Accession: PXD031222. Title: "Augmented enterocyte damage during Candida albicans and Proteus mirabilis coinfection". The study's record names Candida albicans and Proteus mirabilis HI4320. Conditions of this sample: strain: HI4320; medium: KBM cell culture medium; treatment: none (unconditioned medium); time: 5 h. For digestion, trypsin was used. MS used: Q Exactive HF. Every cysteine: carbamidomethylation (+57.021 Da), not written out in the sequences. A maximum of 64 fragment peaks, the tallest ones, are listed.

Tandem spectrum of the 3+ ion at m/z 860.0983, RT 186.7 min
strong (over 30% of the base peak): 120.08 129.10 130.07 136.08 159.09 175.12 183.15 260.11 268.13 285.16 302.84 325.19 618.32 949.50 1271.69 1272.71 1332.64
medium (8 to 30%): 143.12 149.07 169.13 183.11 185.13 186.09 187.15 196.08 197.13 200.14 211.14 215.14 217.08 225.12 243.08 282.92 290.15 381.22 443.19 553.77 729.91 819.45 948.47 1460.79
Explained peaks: 175.12 y1, 290.15 y2, 618.32 y5, 1332.64 y13, 186.09 b2, 285.16 b3, 268.13 b3-NH3, 381.22 b4-NH3, 120.08 F immonium
Peptide candidates:
#1 QGVLAEFGVTMIGATADAIDKAEDR, good
Modifications: none
Calculated monoisotopic mass: 2577.2745 Da
Backbone bonds with an ion: 6 of 24
Observed mass: 2577.273 Da